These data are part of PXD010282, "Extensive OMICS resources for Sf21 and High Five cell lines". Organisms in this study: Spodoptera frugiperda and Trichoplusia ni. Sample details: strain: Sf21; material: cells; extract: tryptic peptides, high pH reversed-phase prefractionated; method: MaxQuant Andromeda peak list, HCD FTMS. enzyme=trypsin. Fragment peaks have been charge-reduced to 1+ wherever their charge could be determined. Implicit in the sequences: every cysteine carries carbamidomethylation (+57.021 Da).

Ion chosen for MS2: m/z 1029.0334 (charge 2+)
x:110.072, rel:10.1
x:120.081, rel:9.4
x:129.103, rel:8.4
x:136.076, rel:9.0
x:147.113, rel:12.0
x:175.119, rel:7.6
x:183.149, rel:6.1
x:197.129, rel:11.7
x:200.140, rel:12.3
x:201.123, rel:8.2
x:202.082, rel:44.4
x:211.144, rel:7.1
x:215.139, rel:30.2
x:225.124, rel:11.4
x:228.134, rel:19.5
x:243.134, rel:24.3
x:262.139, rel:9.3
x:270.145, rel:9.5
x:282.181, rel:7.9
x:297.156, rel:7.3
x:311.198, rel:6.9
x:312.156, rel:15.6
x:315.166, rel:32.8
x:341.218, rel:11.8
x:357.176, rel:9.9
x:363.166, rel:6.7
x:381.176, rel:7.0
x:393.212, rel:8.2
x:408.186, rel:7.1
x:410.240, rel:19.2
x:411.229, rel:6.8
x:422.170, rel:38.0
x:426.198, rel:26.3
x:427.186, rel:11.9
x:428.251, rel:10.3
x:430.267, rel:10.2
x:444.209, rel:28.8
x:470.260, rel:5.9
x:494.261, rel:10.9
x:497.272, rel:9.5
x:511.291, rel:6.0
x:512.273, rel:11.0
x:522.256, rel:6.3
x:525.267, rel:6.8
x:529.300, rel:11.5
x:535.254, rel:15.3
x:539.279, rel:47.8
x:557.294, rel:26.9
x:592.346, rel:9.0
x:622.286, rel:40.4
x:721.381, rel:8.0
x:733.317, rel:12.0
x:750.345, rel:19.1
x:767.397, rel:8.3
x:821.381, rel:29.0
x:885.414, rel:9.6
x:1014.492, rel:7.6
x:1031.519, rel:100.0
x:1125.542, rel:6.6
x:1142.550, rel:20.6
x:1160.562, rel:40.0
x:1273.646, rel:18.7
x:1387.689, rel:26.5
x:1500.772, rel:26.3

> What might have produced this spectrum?
1. EISNILNIEPLAQSICDK (prob. 99%)

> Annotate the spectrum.
y1-H2O+ 129.103 | y1+ 147.113 | int(PL-CO) 183.149 | int(NI-CO) 200.140 | int(IS) 201.123 | int(SN) 202.082 | int(PL) 211.144 | a2+ 215.139 | b2-H2O+ 225.124 | int(NI) 228.134 | b2+ 243.134 | y2+ 262.139 | int(PLA) 282.181 | int(ISN-H2O) 297.156 | b3-H2O+ 312.156 | int(ISN) 315.166 | int(NIL) 341.218 | int(NIE) 357.176 | int(PLAQ) 410.240 | y3+ 422.170 | b4-H2O+ 426.198 | b4-NH3+ 427.186 | int(ISNI) 428.251 | b4+ 444.209 | int(LNIE) 470.260 | int(PLAQS) 497.272 | a5+ 529.300 | y4+ 535.254 | b5-H2O+ 539.279 | b5+ 557.294 | y5+ 622.286 | y6-NH3+ 733.317 | y6+ 750.345 | b7-NH3+ 767.397 | y7+ 821.381 | y9-NH3+ 1014.492 | y9+ 1031.519 | y10-H2O+ 1142.550 | y10+ 1160.562 | y11+ 1273.646 | y12+ 1387.689 | y13+ 1500.772